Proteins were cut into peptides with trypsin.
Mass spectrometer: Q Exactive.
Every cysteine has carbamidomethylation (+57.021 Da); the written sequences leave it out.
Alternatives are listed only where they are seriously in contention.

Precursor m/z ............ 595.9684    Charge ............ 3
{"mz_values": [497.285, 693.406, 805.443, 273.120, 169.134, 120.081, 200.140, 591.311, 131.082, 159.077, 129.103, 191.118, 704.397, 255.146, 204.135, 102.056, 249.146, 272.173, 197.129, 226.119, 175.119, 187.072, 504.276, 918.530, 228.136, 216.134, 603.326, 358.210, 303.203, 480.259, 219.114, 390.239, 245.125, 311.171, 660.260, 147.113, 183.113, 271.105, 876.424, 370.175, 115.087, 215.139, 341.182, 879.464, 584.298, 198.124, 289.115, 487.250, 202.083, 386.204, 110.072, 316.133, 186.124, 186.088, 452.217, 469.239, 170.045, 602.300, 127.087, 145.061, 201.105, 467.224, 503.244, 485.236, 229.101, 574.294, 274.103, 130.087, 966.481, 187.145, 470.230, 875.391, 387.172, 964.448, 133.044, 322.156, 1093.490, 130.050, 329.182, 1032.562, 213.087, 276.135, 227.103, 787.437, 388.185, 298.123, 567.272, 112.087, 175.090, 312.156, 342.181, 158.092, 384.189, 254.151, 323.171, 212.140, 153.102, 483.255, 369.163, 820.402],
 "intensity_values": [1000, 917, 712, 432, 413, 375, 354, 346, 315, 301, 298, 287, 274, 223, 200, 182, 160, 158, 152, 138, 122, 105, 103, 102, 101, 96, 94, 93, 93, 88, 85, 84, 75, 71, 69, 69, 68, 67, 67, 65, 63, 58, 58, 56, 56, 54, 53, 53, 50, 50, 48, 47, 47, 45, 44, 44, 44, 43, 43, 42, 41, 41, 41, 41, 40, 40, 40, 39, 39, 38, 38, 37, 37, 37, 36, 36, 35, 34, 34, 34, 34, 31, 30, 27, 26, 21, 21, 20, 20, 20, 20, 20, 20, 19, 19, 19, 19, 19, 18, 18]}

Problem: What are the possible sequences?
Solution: AFSKPMSASGEPVPQPR (prob. 0.99)

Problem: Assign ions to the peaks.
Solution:
ion	m/z
imm. E	102.056
imm. R-NH3	112.087
imm. F	120.081
y1-NH3	158.092
y1	175.119
a2	191.118
b2-H2O	201.105
b2	219.114
y4++	249.146
y2-NH3	255.146
y2	272.173
internal SGE	274.103
internal PMS-H2O	298.123
internal PMS	316.133
internal PQP	323.171
internal PMSA	387.172
y4-NH3	480.259
y4	497.285
y6	693.406
b8	820.402
y8	879.464
b10	964.448
y9	966.481
b11	1093.490